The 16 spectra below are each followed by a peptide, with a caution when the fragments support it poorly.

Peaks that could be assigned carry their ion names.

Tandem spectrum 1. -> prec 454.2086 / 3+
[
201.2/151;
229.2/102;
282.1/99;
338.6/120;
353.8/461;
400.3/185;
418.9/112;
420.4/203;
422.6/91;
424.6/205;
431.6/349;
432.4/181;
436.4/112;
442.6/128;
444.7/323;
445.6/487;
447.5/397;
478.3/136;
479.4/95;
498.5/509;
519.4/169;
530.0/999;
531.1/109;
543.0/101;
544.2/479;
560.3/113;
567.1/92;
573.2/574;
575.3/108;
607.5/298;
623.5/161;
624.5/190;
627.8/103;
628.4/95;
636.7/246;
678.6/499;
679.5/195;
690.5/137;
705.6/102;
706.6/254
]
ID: unassigned

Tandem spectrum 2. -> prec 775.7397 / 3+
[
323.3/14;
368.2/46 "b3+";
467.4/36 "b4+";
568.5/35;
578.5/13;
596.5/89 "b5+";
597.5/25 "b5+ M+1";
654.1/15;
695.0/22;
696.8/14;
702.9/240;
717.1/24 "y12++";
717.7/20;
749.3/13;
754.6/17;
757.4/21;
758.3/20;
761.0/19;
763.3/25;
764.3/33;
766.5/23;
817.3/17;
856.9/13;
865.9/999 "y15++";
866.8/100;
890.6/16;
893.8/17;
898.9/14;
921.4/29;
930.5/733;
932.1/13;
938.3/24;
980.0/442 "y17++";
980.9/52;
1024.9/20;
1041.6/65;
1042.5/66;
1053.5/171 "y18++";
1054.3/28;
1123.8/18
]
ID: GYFVEPTVFANVRPSSQIWK
P(correct): 0.90
Molecular formula: C110H161N27O29 | Mass error: +0.8 ppm

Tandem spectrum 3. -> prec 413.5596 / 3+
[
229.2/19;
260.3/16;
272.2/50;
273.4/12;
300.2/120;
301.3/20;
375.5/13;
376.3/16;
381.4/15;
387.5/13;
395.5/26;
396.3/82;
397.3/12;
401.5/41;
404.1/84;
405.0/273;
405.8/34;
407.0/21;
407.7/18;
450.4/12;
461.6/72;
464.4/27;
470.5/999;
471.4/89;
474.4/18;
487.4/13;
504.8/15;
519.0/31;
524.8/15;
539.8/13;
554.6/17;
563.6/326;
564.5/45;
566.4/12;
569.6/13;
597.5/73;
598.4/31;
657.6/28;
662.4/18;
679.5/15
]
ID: no reliable match

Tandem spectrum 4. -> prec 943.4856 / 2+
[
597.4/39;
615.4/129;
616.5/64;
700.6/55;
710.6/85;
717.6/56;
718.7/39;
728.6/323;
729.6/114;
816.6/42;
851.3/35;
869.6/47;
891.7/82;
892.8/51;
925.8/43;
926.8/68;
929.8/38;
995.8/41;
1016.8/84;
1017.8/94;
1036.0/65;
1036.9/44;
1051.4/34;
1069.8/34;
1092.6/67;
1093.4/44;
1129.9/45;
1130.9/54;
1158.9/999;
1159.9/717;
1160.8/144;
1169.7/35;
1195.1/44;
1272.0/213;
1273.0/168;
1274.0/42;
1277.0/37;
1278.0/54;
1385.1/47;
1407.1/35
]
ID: unknown

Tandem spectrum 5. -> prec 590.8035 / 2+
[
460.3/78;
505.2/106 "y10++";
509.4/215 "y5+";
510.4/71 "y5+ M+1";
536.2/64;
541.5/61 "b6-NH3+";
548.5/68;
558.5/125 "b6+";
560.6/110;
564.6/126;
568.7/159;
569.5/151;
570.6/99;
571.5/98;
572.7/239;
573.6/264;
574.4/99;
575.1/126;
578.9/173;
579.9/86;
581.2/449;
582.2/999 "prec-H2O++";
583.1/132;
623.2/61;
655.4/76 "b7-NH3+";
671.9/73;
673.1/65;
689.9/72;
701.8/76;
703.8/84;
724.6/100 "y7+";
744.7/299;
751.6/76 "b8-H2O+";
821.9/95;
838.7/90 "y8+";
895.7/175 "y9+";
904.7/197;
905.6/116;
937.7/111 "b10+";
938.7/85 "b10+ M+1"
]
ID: DGLGNTNPPAPK
P(correct): 0.85
Molecular formula: C50H81N15O18 | Mass error: +3.4 ppm

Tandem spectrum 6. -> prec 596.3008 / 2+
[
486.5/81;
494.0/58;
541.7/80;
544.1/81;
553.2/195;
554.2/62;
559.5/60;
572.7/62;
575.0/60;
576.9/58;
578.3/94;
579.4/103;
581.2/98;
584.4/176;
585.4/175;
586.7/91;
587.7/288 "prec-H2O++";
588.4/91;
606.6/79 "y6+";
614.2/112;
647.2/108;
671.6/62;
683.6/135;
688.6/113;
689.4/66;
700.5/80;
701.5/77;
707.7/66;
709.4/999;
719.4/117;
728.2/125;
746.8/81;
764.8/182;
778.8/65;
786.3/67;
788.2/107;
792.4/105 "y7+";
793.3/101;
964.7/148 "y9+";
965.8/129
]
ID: NLGDWFAAAAR
P(correct): 0.40

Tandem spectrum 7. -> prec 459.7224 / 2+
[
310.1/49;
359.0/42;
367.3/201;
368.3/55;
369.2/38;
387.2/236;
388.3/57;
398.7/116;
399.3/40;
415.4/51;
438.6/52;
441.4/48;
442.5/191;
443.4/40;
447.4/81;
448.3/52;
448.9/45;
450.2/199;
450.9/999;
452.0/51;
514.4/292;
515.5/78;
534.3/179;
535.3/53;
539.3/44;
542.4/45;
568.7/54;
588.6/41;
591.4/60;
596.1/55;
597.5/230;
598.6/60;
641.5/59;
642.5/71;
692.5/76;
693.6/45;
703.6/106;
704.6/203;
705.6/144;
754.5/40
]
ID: no confident match

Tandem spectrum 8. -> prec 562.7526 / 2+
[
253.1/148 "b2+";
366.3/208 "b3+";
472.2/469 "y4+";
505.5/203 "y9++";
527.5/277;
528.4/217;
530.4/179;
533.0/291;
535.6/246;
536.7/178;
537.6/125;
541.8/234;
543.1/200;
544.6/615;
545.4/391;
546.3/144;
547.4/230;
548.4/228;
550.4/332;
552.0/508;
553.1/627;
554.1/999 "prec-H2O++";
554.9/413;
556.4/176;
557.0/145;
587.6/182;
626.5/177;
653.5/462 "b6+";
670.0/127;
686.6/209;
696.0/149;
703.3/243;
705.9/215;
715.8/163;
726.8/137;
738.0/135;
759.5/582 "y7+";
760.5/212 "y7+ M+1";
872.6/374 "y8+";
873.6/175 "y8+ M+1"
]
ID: DHIGDDPAER
P(correct): 0.85
Molecular formula: C45H69N15O19 | Mass error: +1.1 ppm

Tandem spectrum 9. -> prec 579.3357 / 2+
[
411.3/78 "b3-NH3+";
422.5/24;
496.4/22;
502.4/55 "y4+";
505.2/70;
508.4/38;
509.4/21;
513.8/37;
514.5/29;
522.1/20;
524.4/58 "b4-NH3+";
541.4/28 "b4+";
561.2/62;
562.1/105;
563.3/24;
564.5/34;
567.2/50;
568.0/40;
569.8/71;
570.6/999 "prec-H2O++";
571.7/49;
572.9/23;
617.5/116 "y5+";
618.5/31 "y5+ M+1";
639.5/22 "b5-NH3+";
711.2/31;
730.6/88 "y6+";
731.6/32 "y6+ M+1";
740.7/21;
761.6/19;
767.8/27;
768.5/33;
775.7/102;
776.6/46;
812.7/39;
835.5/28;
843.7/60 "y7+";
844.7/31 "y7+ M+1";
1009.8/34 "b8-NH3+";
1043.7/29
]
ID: QWLLDTLRI
P(correct): 0.65

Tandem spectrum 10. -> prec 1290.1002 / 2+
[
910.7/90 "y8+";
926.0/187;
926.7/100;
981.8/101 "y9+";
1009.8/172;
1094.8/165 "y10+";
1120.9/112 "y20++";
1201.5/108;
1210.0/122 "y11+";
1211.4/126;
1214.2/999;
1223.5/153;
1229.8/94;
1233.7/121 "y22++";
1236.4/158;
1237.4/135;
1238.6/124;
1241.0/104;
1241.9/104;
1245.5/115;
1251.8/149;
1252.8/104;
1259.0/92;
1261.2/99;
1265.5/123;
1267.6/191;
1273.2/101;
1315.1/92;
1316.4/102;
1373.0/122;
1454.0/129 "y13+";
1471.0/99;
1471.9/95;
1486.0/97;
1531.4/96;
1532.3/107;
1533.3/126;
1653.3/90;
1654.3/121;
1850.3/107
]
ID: LPEPSDEENDMLDLAFGLTETSR
P(correct): 0.80

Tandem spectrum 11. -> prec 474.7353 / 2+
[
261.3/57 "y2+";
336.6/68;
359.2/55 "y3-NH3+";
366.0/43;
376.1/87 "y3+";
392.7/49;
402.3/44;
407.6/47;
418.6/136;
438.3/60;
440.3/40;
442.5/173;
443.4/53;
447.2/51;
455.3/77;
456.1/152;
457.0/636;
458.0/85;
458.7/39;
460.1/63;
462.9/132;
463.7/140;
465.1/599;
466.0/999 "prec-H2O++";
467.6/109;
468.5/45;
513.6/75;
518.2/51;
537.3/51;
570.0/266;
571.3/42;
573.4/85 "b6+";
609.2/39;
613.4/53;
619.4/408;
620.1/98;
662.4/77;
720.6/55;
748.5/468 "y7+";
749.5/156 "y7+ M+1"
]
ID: AESTALDNK
P(correct): 0.50

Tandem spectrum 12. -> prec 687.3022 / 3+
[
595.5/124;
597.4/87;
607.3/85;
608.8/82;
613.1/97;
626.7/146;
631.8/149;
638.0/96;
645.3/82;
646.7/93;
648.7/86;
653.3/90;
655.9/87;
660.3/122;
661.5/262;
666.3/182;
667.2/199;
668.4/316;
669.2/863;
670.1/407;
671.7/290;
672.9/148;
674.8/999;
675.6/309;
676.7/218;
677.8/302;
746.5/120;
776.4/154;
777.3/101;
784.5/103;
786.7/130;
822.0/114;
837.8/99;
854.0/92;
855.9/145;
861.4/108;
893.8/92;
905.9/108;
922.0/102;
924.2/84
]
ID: unidentified

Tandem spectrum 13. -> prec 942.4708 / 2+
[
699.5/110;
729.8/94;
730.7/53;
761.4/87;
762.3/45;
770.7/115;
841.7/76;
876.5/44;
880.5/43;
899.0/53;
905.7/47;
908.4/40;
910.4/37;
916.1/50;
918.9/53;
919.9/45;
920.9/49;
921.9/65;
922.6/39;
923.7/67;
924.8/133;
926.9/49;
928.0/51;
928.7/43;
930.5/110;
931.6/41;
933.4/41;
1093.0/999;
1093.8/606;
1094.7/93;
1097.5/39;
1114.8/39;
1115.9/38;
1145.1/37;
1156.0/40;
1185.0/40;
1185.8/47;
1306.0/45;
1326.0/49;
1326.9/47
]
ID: no reliable match

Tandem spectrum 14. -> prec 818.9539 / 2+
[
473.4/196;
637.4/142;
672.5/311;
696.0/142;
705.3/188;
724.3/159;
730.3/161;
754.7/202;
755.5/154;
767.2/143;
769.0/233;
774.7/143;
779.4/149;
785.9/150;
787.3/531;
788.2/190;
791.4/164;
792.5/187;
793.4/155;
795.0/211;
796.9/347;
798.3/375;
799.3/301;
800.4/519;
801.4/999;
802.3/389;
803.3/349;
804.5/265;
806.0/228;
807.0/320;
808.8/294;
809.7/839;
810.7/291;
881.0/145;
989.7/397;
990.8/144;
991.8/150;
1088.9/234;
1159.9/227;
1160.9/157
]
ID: unidentified

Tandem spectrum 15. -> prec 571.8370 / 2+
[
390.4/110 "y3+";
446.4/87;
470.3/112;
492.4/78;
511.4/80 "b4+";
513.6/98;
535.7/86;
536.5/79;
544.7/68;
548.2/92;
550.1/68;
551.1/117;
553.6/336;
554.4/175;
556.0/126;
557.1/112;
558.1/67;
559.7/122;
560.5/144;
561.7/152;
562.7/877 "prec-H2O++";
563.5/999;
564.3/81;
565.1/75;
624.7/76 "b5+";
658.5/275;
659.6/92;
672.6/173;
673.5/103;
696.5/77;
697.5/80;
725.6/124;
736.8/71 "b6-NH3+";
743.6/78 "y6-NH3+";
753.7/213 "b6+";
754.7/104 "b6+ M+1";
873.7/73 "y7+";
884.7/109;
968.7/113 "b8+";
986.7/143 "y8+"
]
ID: RLIQLESQR
P(correct): 0.80

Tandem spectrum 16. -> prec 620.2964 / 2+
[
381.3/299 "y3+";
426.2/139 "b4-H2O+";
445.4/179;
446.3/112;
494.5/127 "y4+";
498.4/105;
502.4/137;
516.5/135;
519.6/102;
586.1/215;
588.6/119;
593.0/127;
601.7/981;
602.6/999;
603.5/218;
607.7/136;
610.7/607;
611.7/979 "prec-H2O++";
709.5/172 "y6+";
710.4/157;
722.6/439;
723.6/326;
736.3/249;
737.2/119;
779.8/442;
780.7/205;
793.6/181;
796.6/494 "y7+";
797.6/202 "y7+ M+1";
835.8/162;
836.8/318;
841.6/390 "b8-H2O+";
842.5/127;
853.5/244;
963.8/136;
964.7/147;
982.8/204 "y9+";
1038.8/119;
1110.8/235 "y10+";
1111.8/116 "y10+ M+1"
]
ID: EQGESSQISFK
P(correct): 0.85
Molecular formula: C52H82N14O21 | Mass error: +0.3 ppm

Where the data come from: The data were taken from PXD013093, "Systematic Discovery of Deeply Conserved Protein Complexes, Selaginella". The sample originates from Selaginella moellendorffii. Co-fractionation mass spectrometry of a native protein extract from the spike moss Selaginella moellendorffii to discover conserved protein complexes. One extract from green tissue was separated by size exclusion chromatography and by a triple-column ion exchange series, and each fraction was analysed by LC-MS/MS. The sample was digested using trypsin. The instrument was Orbitrap Fusion Lumos. Fragment masses are of low resolution, good to about 0.5 m/z.